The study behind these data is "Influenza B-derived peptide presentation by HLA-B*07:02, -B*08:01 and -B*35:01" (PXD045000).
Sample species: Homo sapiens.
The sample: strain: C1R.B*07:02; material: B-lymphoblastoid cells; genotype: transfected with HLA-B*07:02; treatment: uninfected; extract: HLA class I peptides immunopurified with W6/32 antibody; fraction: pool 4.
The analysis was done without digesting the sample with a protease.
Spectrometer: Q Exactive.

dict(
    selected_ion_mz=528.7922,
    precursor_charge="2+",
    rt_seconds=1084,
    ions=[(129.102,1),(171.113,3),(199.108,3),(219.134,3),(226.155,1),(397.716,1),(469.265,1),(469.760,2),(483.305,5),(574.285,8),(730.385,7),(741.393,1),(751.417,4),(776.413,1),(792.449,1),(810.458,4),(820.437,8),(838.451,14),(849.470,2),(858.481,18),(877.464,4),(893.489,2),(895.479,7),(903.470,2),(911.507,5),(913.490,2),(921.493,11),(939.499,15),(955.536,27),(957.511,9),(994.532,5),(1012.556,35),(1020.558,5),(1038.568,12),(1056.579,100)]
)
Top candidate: TPKRPGNSTV, probability 0.99
Modified residues: none; Molecular formula: C44H77N15O15; Calculated mass: 1055.5724 Da; Explained intensity: 72%; Backbone bonds with an ion: 7 of 9; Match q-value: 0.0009; Organism: Homo sapiens; Neutral mass: 1055.570 Da
Fragment annotation: precursor 1056.58, y9 955.54, y8 858.48, b9 939.50, b8 838.45, b9-H2O 921.49, y6 574.29, b8-H2O 820.44, y7 730.39, b4 483.31, a9 911.51, a8 810.46, b7 751.42, y2 219.13, a2 171.11, b2 199.11, y9-NH3^2+ 469.76, y9-H2O^2+ 469.27